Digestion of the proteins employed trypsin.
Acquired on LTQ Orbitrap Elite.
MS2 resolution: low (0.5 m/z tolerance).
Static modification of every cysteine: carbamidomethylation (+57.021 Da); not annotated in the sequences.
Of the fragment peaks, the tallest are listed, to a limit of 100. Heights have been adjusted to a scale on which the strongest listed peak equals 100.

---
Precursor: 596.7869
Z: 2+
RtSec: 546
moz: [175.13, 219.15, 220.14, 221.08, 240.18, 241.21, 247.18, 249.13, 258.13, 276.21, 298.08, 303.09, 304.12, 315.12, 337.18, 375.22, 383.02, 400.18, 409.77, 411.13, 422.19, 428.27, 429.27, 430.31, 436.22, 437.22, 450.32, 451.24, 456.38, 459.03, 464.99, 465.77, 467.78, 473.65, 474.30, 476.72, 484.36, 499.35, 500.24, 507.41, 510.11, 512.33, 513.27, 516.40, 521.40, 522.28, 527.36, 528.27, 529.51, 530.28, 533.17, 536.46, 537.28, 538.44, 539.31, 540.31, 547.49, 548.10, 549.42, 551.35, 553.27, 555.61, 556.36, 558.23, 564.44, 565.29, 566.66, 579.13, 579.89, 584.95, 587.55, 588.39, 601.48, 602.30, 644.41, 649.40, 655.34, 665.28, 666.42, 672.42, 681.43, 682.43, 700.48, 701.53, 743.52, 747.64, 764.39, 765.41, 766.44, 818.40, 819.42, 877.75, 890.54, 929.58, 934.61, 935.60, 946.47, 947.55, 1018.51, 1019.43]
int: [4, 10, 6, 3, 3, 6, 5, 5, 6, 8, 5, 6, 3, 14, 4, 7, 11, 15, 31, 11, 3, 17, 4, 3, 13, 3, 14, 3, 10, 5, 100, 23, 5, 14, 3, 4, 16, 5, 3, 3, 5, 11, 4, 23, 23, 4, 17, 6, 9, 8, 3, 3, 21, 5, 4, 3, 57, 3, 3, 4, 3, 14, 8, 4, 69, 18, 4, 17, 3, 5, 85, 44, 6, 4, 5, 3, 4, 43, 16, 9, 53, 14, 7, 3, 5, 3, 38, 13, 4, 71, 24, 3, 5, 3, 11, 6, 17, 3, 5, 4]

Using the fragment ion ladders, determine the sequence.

Precursor neutral mass is 1191.559 Da (m/z 596.7869, charge state 2+).

The y ladder begins at 19.018 (water plus a proton) and is read from the C-terminus:
y1 175.13: +156.11 = R
y3 450.32: +275.19 = perhaps C(+57.02) + D, or F + K/Q, or K/Q + M(+15.99) (order unknown)
y4 521.40: +71.08 = A
y5 681.43: +160.03 = C(+57.02)
y6 818.40: +136.97 = H
y7 946.47: +128.07 = K/Q
Last y ion to MH+: 246.10 = perhaps D + M, or F + V, or M(+15.99) + V (order unknown)

b ions read from the N-terminal end; the starting point is a proton (1.007):
b2 247.18: +246.17 = perhaps D + M, or F + V, or M(+15.99) + V (order unknown)
b3 375.22: +128.04 = K/Q
b4 512.33: +137.11 = H
b5 672.42: +160.09 = C(+57.02)
b6 743.52: +71.10 = A
b7 890.54: +147.02 = F
b8 1018.51: +127.97 = K/Q
Remainder from the last b ion to MH+ minus water: 156.05 = R

The steps fix {246.17}(K/Q)HCAF(K/Q)R, where a mass stands for residues that they leave open.

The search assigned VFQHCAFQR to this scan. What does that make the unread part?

The gap of 246.17 is VF, calculated 246.137.
Total: 1191.561 Da calculated, 1191.559 Da from the precursor.

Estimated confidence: 0.99
Annotated peaks:
  587.55 p-18^2
  818.40 y6
  547.49 y8^2
  681.43 y5
  409.77 y6^2
  819.42 y6+i
  521.40 y4
  946.47 y7
  484.36 a4
  682.43 y5+i
  450.32 y3
  512.33 b4
  219.15 a2
  672.42 b5
  375.22 b3
  247.18 b2
  743.52 b6
  890.54 b7
  1018.51 b8
  655.34 b5-17
  522.28 y4+i
  1019.43 b8+i
  175.13 y1
  513.27 b4+i
  947.55 y7+i
  451.24 y3+i